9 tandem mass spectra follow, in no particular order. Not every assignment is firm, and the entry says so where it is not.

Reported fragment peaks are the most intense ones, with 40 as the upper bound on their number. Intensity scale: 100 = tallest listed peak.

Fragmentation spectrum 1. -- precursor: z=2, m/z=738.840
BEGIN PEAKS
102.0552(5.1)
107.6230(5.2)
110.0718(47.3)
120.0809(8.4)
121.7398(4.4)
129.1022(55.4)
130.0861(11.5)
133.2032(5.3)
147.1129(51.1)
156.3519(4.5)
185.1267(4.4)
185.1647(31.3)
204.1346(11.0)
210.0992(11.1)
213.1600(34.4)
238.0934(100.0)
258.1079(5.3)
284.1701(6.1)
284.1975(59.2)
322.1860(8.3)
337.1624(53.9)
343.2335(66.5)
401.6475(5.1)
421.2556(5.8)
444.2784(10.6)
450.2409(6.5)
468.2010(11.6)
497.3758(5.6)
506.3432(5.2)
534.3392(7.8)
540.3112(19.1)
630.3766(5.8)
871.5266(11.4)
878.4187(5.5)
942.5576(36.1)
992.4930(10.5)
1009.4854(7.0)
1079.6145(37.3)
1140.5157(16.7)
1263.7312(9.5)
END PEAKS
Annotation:
147.1129	y1
204.1346	y2
1009.4854	y9
1140.5157	y10
238.0934	b2
337.1624	b3
468.2010	b4
129.1022	y1-H2O
130.0861	y1-NH3
210.0992	a2
102.0552	imm E
110.0718	imm H
120.0809	imm F
Candidates, best first: {"[+43.0058]-GHVMMAEAQQFGK": "speculative"}

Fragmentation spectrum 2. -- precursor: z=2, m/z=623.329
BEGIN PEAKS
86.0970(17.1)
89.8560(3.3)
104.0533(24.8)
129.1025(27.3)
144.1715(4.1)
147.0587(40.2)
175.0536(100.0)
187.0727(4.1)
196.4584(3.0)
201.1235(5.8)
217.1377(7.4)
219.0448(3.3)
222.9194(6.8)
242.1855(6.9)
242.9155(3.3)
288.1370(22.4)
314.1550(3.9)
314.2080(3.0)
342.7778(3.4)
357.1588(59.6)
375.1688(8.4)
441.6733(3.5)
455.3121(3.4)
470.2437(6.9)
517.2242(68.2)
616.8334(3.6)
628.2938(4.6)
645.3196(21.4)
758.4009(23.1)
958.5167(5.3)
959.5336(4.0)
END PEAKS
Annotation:
517.2242	y5
645.3196	y6
758.4009	y7
958.5167	y9
175.0536	b1
288.1370	b2
375.1688	b3
187.0727	y2-NH3
628.2938	y6-NH3
314.1550	y6-H2O²⁺
357.1588	b3-H2O
470.2437	b4-H2O
147.0587	a1
201.1235	int LS
242.1855	int LK
314.2080	int LSI
86.0970	imm L/I
104.0533	imm M
Candidates, best first: {"[+43.0058]-MLSILKPESQG": "good"}
Mods: carbamylation on the N-terminus
Matched intensity: 85%
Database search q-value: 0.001
Source protein: DNA-directed RNA polymerase subunit Rpo4 (rpoF, A0A060HPQ3)
Species: Nitrososphaera viennensis

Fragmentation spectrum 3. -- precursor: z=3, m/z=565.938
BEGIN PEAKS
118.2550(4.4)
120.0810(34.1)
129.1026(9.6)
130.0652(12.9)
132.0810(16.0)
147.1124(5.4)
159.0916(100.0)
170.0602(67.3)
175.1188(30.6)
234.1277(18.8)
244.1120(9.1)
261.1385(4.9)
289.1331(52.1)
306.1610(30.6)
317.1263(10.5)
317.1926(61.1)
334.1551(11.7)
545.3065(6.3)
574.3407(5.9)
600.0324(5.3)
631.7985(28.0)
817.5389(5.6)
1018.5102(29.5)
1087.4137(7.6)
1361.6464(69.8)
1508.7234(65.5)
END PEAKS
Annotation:
175.1188	y1
317.1926	y3
545.3065	y5
1018.5102	y9
631.7985	y11²⁺
1361.6464	y12
1508.7234	y13
334.1551	b2
306.1610	a2
120.0810	imm F
159.0916	imm W
Candidates, best first: {"WFVEDGREMLDAAR as its M+1 isotope": "firm"}
Mods: none
Matched intensity: 66%
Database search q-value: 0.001
Source protein: Putative diphthine synthase (NVIE_002640, A0A060HGJ4)
Species: Nitrososphaera viennensis

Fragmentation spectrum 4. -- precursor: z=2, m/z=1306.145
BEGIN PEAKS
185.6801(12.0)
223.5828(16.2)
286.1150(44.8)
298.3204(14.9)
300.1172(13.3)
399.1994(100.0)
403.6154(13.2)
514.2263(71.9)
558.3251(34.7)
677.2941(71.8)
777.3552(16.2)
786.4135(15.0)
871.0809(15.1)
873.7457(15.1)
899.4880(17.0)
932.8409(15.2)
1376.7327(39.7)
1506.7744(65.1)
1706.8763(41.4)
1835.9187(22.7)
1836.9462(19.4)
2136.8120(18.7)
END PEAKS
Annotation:
558.3251	y5
786.4135	y7
899.4880	y8
1506.7744	y14
1706.8763	y16
1835.9187	y17
286.1150	b3
399.1994	b4
514.2263	b5
677.2941	b6
Candidates, best first: {"[+43.0058]-GANIDYVESLMGSGFKINNPNVTK": "tentative"}

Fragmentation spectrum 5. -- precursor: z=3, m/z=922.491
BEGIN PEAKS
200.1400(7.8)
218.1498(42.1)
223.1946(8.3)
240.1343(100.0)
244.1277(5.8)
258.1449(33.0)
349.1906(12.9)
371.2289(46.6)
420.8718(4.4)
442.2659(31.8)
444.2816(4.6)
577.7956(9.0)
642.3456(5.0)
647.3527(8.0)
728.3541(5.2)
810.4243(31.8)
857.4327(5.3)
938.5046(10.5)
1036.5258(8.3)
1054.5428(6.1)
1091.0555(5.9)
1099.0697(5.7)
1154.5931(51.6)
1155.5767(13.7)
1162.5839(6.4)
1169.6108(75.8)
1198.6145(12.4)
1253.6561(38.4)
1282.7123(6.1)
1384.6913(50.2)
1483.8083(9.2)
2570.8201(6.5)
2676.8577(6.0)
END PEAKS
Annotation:
218.1498	y2
349.1906	y3
647.3527	y6
810.4243	y7
938.5046	y8
1154.5931	y10
577.7956	y10²⁺
1253.6561	y11
1384.6913	y12
1162.5839	y20²⁺
258.1449	b2
371.2289	b3
442.2659	b4
1169.6108	b10
1282.7123	b11
200.1400	y2-H2O
1036.5258	y9-NH3
240.1343	b2-H2O
244.1277	int DK
Candidates, best first: {"[+43.0058]-TILAENKQLDLVMVTDKYANIMAK": "good"}
Mods: carbamylation on the N-terminus
Matched intensity: 85%
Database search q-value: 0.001
Source protein: Putative signal transduction response regulator, receiver domain (NVIE_0132, A0A060HFD6)
Species: Nitrososphaera viennensis

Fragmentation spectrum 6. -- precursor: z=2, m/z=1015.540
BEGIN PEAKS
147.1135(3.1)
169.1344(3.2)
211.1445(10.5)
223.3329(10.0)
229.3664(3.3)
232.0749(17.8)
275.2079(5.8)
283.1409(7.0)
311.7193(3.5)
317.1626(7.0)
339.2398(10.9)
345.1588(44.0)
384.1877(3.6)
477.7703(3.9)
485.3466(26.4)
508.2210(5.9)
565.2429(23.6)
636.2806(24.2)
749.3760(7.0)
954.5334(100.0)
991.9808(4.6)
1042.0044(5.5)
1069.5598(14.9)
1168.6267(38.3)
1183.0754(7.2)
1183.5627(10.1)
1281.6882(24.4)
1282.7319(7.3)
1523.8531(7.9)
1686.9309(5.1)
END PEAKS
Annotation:
954.5334	y9
477.7703	y9²⁺
1069.5598	y10
1168.6267	y11
232.0749	b2
345.1588	b3
508.2210	b4
565.2429	b5
636.2806	b6
317.1626	a3
Candidates, best first: {"[+43.0058]-MGLYGALIVDPKEGLSPAR": "good"}
Mods: carbamylation on the N-terminus
Matched intensity: 63%
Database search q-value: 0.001
Source protein: Copper-containing nitrite reductase (NVIE_019250, A0A060HHW1)
Species: Nitrososphaera viennensis

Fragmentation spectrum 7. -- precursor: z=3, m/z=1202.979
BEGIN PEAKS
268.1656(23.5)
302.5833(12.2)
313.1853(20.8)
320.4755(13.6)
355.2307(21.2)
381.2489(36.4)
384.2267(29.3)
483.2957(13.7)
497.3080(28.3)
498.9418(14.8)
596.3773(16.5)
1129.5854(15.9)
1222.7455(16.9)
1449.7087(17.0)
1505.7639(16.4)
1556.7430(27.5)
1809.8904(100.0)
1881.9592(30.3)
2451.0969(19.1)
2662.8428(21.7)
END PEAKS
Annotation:
1809.8904	y16
313.1853	b3
384.2267	b4
497.3080	b5
596.3773	b6
268.1656	int VAP
355.2307	int AAIV
Candidates, best first: {"IQAAIVIGADPATVFSAVAPVPEGMDKYLFSGITR as its M+2 isotope": "tentative"}

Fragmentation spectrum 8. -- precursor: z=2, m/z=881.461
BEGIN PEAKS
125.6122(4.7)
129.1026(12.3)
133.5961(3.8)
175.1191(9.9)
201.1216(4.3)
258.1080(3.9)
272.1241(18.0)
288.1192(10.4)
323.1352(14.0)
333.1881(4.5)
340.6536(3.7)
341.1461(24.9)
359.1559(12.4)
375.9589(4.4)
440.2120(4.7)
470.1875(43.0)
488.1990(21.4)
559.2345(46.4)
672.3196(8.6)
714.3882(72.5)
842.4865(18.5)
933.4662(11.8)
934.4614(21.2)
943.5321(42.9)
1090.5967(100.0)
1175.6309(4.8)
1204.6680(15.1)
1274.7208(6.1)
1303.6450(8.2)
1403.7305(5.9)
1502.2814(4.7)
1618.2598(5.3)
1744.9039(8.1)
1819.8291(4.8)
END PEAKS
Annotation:
175.1191	y1
714.3882	y6
842.4865	y7
943.5321	y8
1090.5967	y9
1274.7208	y11
272.1241	b2
359.1559	b3
488.1990	b4
559.2345	b5
672.3196	b6
341.1461	b3-H2O
470.1875	b4-H2O
201.1216	int LS
288.1192	int SEA
Candidates, best first: {"[+43.0058]-DLSEAIFTKPNNTIR": "good"}
Mods: carbamylation on the N-terminus
Matched intensity: 75%
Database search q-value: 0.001
Source protein: Myo-inositol-1-phosphate synthase (ino, A0A060HMU4)
Species: Nitrososphaera viennensis

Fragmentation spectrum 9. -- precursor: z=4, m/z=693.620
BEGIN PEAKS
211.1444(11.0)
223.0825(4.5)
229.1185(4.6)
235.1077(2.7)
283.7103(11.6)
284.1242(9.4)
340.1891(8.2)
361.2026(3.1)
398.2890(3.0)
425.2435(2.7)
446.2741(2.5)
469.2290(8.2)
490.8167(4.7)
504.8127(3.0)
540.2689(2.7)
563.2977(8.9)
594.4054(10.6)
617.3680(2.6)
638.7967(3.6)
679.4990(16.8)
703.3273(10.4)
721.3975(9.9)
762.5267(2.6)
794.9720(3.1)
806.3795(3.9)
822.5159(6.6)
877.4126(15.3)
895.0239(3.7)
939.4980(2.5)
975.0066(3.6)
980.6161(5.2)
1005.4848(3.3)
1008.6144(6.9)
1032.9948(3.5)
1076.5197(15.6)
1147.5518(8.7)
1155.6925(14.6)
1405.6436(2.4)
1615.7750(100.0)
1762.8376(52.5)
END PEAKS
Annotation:
563.2977	y4
806.3795	y6
877.4126	y7
1005.4848	y8
1076.5197	y9
1147.5518	y10
638.7967	y11²⁺
1405.6436	y12
703.3273	y12²⁺
1615.7750	y14
1762.8376	y15
398.2890	b3
594.4054	b5
822.5159	b7
1008.6144	b9
504.8127	b9²⁺
1155.6925	b10
446.2741	b8-H2O²⁺
211.1444	int PL
229.1185	int ID
340.1891	int PLE
469.2290	int PLEE
540.2689	int PLEEA
Candidates, best first: {"RIKPVIDSVFPLEEAAQAQDRMEK as its M+1 isotope": "firm"}
Mods: none
Matched intensity: 77%
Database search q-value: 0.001
Source protein: Putative alcohol dehydrogenase protein (adh3, A0A060HJ48)
Species: Nitrososphaera viennensis

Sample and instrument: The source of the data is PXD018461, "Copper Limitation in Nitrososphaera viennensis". The material is from Nitrososphaera viennensis EN76. The digest was prepared with trypsin. Analysis was carried out on Q Exactive Plus. Fragment m/z values are singly charged equivalents where a charge could be assigned, and as recorded otherwise.